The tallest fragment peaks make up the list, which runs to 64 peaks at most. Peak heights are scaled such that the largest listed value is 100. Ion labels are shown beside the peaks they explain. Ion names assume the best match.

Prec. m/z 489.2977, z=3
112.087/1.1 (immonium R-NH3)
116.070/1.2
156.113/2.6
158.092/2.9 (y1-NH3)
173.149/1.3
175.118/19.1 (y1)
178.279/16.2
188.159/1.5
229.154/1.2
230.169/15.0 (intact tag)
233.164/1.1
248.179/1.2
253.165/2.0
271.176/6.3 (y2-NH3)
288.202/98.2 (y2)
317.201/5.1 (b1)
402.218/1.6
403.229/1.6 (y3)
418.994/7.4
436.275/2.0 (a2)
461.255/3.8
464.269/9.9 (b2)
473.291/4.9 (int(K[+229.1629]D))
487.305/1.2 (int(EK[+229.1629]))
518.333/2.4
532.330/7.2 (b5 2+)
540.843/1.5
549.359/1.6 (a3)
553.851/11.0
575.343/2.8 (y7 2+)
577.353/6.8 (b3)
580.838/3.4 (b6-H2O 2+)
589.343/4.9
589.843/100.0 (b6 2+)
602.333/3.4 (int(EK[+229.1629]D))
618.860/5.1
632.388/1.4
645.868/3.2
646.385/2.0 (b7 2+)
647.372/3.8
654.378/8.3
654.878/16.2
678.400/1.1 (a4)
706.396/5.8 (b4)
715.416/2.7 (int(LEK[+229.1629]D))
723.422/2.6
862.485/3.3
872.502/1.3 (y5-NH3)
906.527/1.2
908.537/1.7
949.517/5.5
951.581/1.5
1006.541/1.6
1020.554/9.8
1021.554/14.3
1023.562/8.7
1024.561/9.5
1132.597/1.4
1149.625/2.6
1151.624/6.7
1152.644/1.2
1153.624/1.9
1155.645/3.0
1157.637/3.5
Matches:
- [+229.1629]-SFLEK[+229.1629]DLR: 99%
Monoisotopic mass: 1464.8706 Da
Precursor error: +0.5 ppm
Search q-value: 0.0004
Source protein: Apolipoprotein A-IV (APOA4, E2RE76)
Location: 335-342
Neutral mass: 1464.871 Da
Order not shown by the fragments: none

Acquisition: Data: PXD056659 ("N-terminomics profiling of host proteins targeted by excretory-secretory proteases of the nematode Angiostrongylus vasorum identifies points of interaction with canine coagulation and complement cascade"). Species in the dataset: Canis lupus familiaris and Angiostrongylus vasorum. Recorded for this sample: material: serum; health: healthy; tmt channels: Angiostrongylus vasorum ESP-treated and PBS control, 5 dogs each; extract: post-polymer N-terminal peptides (TAILS). Enzymatic digestion was performed using trypsin. Recorded with HCD fragmentation (instrument: Orbitrap Fusion Lumos).